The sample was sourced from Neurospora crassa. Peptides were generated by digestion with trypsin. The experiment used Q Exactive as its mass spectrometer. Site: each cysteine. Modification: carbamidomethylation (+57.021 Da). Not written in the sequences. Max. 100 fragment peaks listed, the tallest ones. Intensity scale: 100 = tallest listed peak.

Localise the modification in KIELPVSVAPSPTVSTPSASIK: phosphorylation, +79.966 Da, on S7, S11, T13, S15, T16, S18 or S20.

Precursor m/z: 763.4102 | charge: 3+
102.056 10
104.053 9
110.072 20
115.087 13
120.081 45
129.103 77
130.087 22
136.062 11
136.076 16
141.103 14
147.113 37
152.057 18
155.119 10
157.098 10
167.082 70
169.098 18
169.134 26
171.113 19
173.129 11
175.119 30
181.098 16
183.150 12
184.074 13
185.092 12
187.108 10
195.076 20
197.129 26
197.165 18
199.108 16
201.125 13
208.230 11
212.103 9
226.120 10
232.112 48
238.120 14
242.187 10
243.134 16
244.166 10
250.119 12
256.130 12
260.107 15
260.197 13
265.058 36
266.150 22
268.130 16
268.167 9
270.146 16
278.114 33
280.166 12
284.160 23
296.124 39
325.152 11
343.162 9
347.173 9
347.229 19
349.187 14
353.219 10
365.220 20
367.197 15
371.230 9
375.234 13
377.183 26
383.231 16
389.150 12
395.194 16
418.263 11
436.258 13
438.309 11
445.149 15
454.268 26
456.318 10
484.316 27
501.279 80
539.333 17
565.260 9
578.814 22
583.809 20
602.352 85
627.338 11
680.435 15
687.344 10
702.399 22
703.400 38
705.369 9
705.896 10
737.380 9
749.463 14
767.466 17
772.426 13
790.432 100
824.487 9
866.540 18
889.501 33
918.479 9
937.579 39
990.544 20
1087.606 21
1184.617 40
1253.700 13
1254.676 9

The modification lies on S11, hence KIELPVSVAPS[+79.9663]PTVSTPSASIK. What is seen for y10+ at 990.544 and y11+ at 1087.606 fits S11 and does not fit T13. The assignment to S11 agrees with b7+ at 767.466, b8+ at 866.540 and b9+ at 937.579, while the assignment to S7 does not. The fragment evidence, y8+ at 790.432, y9+ at 889.501 and y11+ at 1087.606, agrees with S11 but not with S15.

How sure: firm
Ions assigned: 790.43 is y8+, 602.35 is y6+, 129.10 is y1-H2O+, 937.58 is b9+, 703.40 is y7+, 147.11 is y1+, 889.50 is y9+, 484.32 is b4+, 454.27 is int. PVSVA, 284.16 is int. PVS, 130.09 is y1-NH3+, 578.81 is y12-H3PO4++, 266.15 is int. PVS-H2O, 1087.61 is y11+, 990.54 is y10+, 347.23 is y3+, 866.54 is b8+, 767.47 is b7+, 383.23 is int. PVSV, 680.44 is b6+, 238.12 is int. PSA-H2O, 749.46 is b7-H2O+, 201.13 is y4-NH3++, 375.23 is b7-H2O++, 260.20 is y2+, 772.43 is y8-H2O+, 256.13 is int. PSA, 627.34 is y13-H3PO4++, 418.26 is y4+, 456.32 is a4+, 242.19 is b2+, 102.06 is E immonium, 353.22 is b3-H2O+, 371.23 is b3+, 343.16 is int. PSAS, 268.17 is int. VAP